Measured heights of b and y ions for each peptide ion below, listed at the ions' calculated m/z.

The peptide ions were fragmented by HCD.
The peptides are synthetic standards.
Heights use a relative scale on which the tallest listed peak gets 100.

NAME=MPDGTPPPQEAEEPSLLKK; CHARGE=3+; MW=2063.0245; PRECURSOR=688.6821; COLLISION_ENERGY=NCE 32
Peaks
147.113, 7% "y1"
229.101, 2% "b2"
275.208, 17% "y2"
343.234, 10% "y6(2+)"
344.127, 3% "b3"
388.292, 9% "y3"
502.197, 34% "b5"
588.408, 3% "y5"
599.249, 36% "b6"
684.872, 15% "y12(2+)"
685.461, 68% "y6"
696.302, 20% "b7"
733.398, 38% "y13(2+)"
781.925, 100% "y14(2+)"
814.503, 19% "y7"
832.449, 3% "y15(2+)"
921.413, 11% "b9"
943.546, 29% "y8"
1014.583, 32% "y9"
1050.456, 9% "b10"
1143.626, 33% "y10"
1271.684, 9% "y11"
1368.737, 17% "y12"
1465.790, 8% "y13"

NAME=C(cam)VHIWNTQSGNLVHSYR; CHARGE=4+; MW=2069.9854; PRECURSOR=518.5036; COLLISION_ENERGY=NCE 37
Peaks
175.119, 20% "y1"
260.106, 4% "b2"
281.640, 21% "y4(2+)"
331.174, 6% "y5(2+)"
338.182, 8% "y2"
348.668, 2% "b5(2+)"
387.716, 5% "y6(2+)"
397.165, 63% "b3"
405.689, 3% "b6(2+)"
425.214, 43% "y3"
444.738, 4% "y7(2+)"
456.213, 8% "b7(2+)"
473.249, 9% "y8(2+)"
510.249, 30% "b4"
516.765, 24% "y9(2+)"
562.273, 100% "y4"
661.342, 48% "y5"
696.329, 11% "b5"
774.426, 11% "y6"
810.372, 14% "b6"
888.469, 5% "y7"
911.419, 4% "b7"
945.490, 8% "y8"
1032.522, 10% "y9"

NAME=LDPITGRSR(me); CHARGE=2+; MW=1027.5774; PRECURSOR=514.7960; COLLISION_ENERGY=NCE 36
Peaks
189.135, 3% "y1"
229.118, 1% "b2"
295.672, 2% "y5(2+)"
400.741, 100% "y7(2+)"
458.254, 2% "y8(2+)"
590.337, 4% "y5"
703.421, 1% "y6"
800.474, 2% "y7"

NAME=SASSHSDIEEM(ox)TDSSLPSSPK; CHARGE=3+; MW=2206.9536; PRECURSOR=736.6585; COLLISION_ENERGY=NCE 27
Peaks
147.113, 2% "y1"
159.076, 8% "b2"
244.166, 22% "y2"
258.145, 6% "y5(2+)"
331.198, 9% "y3"
418.230, 6% "y4"
457.696, 6% "b9(2+)"
470.199, 6% "b5"
515.282, 100% "y5"
522.217, 25% "b10(2+)"
557.231, 5% "b6"
583.274, 10% "y11(2+)"
595.735, 27% "b11(2+)"
628.366, 19% "y6"
646.259, 9% "b12(2+)"
647.795, 2% "y12(2+)"
672.258, 18% "b7"
703.772, 17% "b13(2+)"
715.398, 23% "y7"
747.288, 11% "b14(2+)"
785.342, 39% "b8"
790.805, 4% "b15(2+)"
802.430, 62% "y8"
914.385, 55% "b9"
917.457, 55% "y9"
1018.505, 56% "y10"
1025.449, 9% "y19(2+)"
1043.428, 44% "b10"
1165.541, 7% "y11"
1190.463, 11% "b11"

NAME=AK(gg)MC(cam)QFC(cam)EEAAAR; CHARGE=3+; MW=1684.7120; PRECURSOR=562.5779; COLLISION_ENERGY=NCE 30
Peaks
175.119, 14% "y1"
246.156, 11% "y2"
303.130, 3% "b4(2+)"
314.182, 17% "b2"
317.193, 22% "y3"
367.160, 6% "b5(2+)"
388.230, 54% "y4"
403.677, 14% "y7(2+)"
440.694, 4% "b6(2+)"
445.223, 17% "b3"
477.211, 4% "y8(2+)"
517.273, 70% "y5"
585.230, 2% "b8(2+)"
605.253, 13% "b4"
621.255, 2% "y10(2+)"
646.315, 100% "y6"
686.776, 2% "y11(2+)"
733.312, 38% "b5"
806.346, 87% "y7"
807.845, 1% "y12(2+)"
880.380, 16% "b6"
953.415, 22% "y8"
1040.411, 2% "b7"
1081.473, 3% "y9"

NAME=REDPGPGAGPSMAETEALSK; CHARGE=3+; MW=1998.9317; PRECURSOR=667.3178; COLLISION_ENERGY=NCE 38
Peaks
147.113, 10% "y1"
234.145, 26% "y2"
286.151, 6% "b2"
326.656, 4% "b6(2+)"
347.229, 16% "y3"
355.167, 18% "b7(2+)"
390.685, 6% "b8(2+)"
401.178, 100% "b3"
418.266, 19% "y4"
419.196, 6% "b9(2+)"
498.231, 1% "b4"
511.239, 2% "b11(2+)"
547.309, 10% "y5"
555.252, 64% "b5"
582.284, 5% "y11(2+)"
648.356, 22% "y6"
709.326, 55% "b7"
777.399, 22% "y7"
780.363, 31% "b8"
837.385, 56% "b9"
848.436, 31% "y8"
979.477, 13% "y9"
1021.470, 9% "b11"
1066.509, 17% "y10"
1152.510, 1% "b12"
1163.561, 7% "y11"
1220.583, 4% "y12"